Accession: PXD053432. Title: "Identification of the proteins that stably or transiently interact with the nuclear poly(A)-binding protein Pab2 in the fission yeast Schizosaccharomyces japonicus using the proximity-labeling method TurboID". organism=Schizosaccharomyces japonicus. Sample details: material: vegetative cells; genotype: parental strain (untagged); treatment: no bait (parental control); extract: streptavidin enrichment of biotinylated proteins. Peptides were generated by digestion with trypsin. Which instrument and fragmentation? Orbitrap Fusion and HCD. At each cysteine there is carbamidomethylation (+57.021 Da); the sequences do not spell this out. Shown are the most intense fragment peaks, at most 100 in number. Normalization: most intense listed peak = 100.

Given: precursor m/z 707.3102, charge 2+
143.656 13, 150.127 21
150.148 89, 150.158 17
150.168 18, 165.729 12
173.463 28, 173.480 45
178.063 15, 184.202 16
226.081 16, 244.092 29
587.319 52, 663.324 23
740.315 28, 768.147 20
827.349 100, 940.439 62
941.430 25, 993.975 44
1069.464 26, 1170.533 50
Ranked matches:
1. NETELSYSEDAR: 90%
Modified residues: none
Calculated monoisotopic mass: 1412.6056 Da
Precursor mass error: +0.2 ppm
From protein: Alpha-aminoadipate reductase (lys1, B6JWU4)
Residues: 969-980
Protein's organism: Schizosaccharomyces japonicus
Explained peaks: 226.08 [b2-H2O], 244.09 [b2], 740.32 [y6], 827.35 [y7], 940.44 [y8], 1069.46 [y9], 1170.53 [y10]